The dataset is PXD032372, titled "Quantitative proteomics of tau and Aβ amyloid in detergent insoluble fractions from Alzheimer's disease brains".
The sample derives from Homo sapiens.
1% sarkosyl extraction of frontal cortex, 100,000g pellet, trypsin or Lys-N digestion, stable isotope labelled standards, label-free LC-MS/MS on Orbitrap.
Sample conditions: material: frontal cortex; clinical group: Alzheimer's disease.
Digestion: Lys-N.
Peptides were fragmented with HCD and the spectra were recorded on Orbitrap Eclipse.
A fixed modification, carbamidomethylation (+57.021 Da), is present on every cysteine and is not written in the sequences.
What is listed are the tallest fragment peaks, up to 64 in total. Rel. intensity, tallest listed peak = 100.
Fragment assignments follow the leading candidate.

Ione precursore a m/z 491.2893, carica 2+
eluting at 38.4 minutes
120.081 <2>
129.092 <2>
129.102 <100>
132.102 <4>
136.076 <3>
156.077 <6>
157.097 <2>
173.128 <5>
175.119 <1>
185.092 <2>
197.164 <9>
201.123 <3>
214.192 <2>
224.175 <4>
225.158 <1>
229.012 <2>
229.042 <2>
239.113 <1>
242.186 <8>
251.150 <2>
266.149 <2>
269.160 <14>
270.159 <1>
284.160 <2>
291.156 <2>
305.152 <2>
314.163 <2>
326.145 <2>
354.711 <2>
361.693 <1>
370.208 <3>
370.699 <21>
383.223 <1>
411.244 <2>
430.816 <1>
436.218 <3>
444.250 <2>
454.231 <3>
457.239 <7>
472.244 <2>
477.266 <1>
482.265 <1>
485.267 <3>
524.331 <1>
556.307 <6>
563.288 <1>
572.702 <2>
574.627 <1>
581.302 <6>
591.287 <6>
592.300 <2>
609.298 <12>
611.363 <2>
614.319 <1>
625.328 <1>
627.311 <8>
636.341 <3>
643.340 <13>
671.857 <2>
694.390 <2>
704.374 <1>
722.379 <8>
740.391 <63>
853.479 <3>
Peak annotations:
m/z 132.102: y1 +I
m/z 269.160: y2 +H
m/z 370.208: y3 +T
m/z 457.239: y4 +S
m/z 556.307: y5 +V
m/z 643.340: y6 +S
m/z 740.391: y7 +P
m/z 370.699: y7++
m/z 853.479: y8 +I
m/z 242.186: b2 +KI
m/z 251.150: y2-H2O
m/z 625.328: y6-H2O
m/z 722.379: y7-H2O
m/z 361.693: y7-H2O++
m/z 224.175: b2-H2O
m/z 225.158: b2-NH3
m/z 214.192: a2
m/z 157.097: internal-PS-CO
m/z 185.092: internal-PS
m/z 239.113: internal-TH
m/z 266.149: internal-PSV-H2O
m/z 284.160: internal-PSV
m/z 326.145: internal-STH
m/z 609.298: internal-PSVSTH
Sequence: KIPSVSTHI - very high, 99%
PTMs: none | Chemical formula: C44H76N12O13 | Mass error: -1.5 ppm | Bonds covered: 8 of 8 | Protein match: Neurofilament heavy polypeptide (NEFH, P12036) | Species: Homo sapiens | Neutral mass: 980.564 Da